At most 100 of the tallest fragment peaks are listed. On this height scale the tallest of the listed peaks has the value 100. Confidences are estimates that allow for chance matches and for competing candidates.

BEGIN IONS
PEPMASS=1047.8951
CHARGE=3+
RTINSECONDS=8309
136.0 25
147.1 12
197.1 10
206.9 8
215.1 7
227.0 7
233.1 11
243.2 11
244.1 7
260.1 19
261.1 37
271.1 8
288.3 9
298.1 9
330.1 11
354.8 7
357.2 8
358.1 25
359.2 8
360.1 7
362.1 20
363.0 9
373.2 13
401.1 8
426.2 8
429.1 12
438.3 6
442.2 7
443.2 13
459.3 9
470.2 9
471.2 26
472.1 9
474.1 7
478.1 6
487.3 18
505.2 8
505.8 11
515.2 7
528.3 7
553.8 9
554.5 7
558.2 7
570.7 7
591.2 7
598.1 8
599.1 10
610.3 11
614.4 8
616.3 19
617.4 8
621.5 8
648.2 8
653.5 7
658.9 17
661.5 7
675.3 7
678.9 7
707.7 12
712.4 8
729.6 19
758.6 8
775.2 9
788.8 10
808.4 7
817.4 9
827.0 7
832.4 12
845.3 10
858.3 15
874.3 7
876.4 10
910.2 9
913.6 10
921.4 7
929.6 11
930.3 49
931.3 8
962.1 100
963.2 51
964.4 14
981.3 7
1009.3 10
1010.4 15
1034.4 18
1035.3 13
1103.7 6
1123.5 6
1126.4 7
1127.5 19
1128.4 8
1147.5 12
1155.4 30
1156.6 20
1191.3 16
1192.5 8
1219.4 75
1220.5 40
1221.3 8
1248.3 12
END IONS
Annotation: 136.0: Y immonium, 147.1: y1, 233.1: a2, 243.2: y2-NH3 or b2-H2O, 260.1: y2, 261.1: b2, 362.1: b3, 373.2: y3, 459.3: b4, 470.2: y4-NH3, 487.3: y4, 505.2: b9^2+, 553.8: b10^2+, 610.3: b11^2+, 616.3: y5, 617.4: y5 M+1, 658.9: b12^2+, 707.7: b13^2+, 712.4: b6 or y6-NH3, 729.6: y6, 788.8: b14^2+, 845.3: b15^2+, 876.4: y7, 913.6: y16^2+, 962.1: y17^2+, 1009.3: b9, 1034.4: y9, 1035.3: y9 M+1, 1147.5: y10, 1219.4: b11, 1220.5: b11 M+1
Possible sequences:
  M[Oxidation]LTPPRPAEPLPPYIGM[Oxidation]TLASFLENILK: 99%
Chemical formula: C145H233N33O40S2; Precursor mass error: -0.6 ppm; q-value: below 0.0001; Protein's organism: Salmonella phage; Precursor neutral mass: 3140.663 Da; Stretches of unproven order: M1-L2, P5-E9, G16-T18, A20-S21

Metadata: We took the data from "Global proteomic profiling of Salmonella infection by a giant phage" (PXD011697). The sample was sourced from Salmonella phage SPN3US. The sample: material: cells; medium: M9CA medium with glucose. Digestion was done with trypsin. Note that the instrument was Orbitrap Fusion Lumos. Fragment m/z values are accurate only to about 0.5.